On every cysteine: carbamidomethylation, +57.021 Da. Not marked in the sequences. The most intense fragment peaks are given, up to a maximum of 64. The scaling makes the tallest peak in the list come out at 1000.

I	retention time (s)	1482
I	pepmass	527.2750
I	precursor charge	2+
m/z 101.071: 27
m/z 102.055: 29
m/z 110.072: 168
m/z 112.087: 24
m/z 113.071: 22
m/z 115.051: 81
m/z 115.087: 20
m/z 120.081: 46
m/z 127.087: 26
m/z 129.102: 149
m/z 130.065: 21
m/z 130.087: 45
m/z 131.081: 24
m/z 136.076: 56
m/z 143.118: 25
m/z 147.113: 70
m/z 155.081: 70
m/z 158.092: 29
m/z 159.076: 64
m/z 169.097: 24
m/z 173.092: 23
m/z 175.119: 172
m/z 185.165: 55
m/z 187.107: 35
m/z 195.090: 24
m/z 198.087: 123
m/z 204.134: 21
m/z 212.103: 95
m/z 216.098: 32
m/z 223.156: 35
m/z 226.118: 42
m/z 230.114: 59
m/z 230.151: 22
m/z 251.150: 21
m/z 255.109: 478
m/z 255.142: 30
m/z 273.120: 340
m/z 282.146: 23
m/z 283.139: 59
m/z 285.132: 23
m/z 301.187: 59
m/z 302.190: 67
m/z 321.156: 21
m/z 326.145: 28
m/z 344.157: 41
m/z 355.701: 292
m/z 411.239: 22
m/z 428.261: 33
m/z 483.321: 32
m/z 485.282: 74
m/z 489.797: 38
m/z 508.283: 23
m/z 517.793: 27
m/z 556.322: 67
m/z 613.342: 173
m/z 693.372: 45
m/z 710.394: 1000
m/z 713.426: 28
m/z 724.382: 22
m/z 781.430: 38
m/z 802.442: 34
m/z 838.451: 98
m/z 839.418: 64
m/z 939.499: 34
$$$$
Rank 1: (carb)-ATGAPGAGPGVR
Estimated confidence: 0.99
Formula: C43H72N16O15
Theoretical neutral mass: 1052.5363 Da
Mass error: -0.8 ppm
Matched intensity: 72%
Order taken from the database: P9-V11
Identified fragments: 112.087 [Imm-R-NH3], 115.051 [b1], 127.087 [internal-PG-CO], 131.081 [internal-TG-CO], 155.081 [internal-PG], 158.092 [y1-NH3], 159.076 [internal-TG], 169.097 [internal-AP], 175.119 [y1], 198.087 [b2-H2O], 212.103 [internal-GPG], 216.098 [b2], 226.118 [internal-GAP], 230.114 [internal-TGA], 255.109 [b3-H2O], 273.120 [b3], 283.139 [internal-GAPG], 326.145 [b4-H2O], 344.157 [b4], 355.701 [y8 2+], 411.239 [y4-NH3], 428.261 [y4], 485.282 [y5], 556.322 [y6], 613.342 [y7], 693.372 [y8-NH3], 710.394 [y8], 781.430 [y9], 838.451 [y10], 939.499 [y11]

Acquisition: The sample material stems from Homo sapiens. The sample: material: liver tissue; method: LC-MS/MS, Q Exactive HF. Digestion enzyme: trypsin. Fragmentation mode: HCD.